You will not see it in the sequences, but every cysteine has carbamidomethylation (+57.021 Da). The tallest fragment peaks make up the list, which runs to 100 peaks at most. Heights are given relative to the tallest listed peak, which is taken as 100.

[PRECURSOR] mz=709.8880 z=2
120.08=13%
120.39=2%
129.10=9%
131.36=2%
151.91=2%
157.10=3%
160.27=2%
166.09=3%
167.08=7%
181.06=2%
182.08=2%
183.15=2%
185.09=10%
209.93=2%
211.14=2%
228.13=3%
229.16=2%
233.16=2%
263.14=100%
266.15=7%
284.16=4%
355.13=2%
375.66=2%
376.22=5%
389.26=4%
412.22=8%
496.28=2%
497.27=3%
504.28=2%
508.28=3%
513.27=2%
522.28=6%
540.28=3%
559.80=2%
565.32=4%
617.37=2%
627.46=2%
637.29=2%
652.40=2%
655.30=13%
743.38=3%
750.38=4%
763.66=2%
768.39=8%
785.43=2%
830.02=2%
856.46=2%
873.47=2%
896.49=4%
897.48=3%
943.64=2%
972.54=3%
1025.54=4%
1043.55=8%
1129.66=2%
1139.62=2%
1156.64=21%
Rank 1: PSVQQDIKFLPF
Assignment confidence: secure
Elemental formula: C68H103N15O18; Calculated mass: 1417.7606 Da; Mass error: +0.6 ppm; Intensity explained: 76%; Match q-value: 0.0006; From protein: Endoplasmic reticulum chaperone BiP (HSPA5, P11021); Residues: 106-117; Organism: Homo sapiens; Precursor neutral mass: 1417.761 Da; Cleavage: one end was not made by the enzyme; Order taken from the database: P1-S2
Interpreted peaks: y2 = 263.14; b10 = 1156.64; b6 = 655.30; Imm-F = 120.08; b2 = 185.09; b9 = 1043.55; b4 = 412.22; b7 = 768.39; b3-H2O = 266.15; b2-H2O = 167.08; b9 2+ = 522.28; y3 = 376.22; internal IKF = 389.26; b9-H2O = 1025.54; b8 = 896.49; b7-H2O = 750.38; b3 = 284.16; a2 = 157.10; y1 = 166.09; b5 = 540.28; internal VQ = 228.13; b9-H2O 2+ = 513.27; b10-NH3 = 1139.62; internal LP = 211.14; internal LP-CO = 183.15

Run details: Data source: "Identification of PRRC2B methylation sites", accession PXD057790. This one is from Homo sapiens. Protein cleavage by chymotrypsin. MS instrument: Q Exactive | fragmentation: HCD.